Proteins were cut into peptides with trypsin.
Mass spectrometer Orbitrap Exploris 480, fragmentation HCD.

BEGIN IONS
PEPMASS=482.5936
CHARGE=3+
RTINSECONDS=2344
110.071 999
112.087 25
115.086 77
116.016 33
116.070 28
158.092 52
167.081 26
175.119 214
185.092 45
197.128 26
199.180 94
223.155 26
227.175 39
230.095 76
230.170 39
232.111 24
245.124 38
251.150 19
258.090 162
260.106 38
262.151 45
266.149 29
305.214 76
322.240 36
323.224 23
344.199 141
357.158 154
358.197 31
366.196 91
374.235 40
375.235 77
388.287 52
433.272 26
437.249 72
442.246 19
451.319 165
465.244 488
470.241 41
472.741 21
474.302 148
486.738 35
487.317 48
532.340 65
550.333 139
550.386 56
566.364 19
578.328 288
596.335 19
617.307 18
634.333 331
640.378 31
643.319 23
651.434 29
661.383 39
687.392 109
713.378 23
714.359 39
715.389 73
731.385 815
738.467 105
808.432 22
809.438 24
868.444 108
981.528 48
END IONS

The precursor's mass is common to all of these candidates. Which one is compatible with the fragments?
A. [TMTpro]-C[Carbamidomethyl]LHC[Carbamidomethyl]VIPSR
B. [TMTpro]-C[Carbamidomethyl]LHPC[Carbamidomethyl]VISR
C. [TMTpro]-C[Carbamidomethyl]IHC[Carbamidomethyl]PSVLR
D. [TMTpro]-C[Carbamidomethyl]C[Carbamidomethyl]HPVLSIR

[TMTpro]-C[Carbamidomethyl]LHPC[Carbamidomethyl]VISR, choice B. Match counts for b and y ions: 10 for A, 14 for B, 11 for C and 4 for D.

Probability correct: 0.99
Matched peaks: y1 = 175.119, y2 = 262.151, y3 = 375.235, y4 = 474.302, y5 = 634.333, y6 = 731.385, y6(2+) = 366.196, y7 = 868.444, y8 = 981.528, b1 = 465.244, b2 = 578.328, b3 = 715.389, b3(2+) = 358.197, b5(2+) = 486.738, y1-17 = 158.092, y2-17 = 245.124, y5-17 = 617.307, y6-18 = 713.378, y6-17 = 714.359, a1 = 437.249, a2 = 550.333, a3 = 687.392, int(LH-28) = 223.155, int(PC[Carbamidomethyl]-28) = 230.095, int(C[Carbamidomethyl]V-28) = 232.111, int(LH) = 251.150, int(PC[Carbamidomethyl]) = 258.090, int(C[Carbamidomethyl]V) = 260.106, int(PC[Carbamidomethyl]V) = 357.158, int(PC[Carbamidomethyl]VI) = 470.241, imm. H = 110.071, imm. R-17 = 112.087, whole tag = 305.214